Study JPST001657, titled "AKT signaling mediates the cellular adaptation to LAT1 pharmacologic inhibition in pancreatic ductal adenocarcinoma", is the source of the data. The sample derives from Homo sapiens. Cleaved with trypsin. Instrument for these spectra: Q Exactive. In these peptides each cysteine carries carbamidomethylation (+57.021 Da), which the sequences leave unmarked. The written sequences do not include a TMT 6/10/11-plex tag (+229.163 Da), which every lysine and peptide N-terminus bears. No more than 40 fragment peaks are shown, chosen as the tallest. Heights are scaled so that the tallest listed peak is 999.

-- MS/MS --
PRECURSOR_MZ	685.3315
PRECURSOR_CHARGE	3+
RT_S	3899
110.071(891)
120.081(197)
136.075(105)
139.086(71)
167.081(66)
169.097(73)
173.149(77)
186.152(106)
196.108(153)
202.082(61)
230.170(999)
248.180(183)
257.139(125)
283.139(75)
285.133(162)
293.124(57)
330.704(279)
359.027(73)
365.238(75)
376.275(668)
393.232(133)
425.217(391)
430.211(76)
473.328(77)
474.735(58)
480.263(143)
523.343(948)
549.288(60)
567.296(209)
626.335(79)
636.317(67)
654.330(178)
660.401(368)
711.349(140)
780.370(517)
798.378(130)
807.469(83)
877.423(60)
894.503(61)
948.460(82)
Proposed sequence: YSSSGS[Phospho]PANSFHFK
Confidence: 0.95
PTMs: phosphorylation on S6
Precursor error: +0.7 ppm
Matched intensity: 82%
Bond coverage: 10 of 13
Species: Homo sapiens
Stretches of unproven order: S6-N9
Fragment annotation: intact tag (230.170) | y2 (523.343) | imm. H (110.071) | y1 (376.275) | b6-H3PO4 (780.370) | y3 (660.401) | y3²⁺ (330.704) | b3 (567.296) | imm. F (120.081) | b4 (654.330) | int(FH) (285.133) | b2 (480.263) | b5 (711.349) | b1 (393.232) | int(FH-CO) (257.139) | imm. Y (136.075) | y4 (807.469) | b8-H3PO4 (948.460) | a4 (626.335) | int(PAN) (283.139) | a1 (365.238) | int(PA) (169.097) | b4-H2O (636.317) | y5 (894.503) | int(NS) (202.082) | b7-H3PO4 (877.423) | b3-H2O (549.288)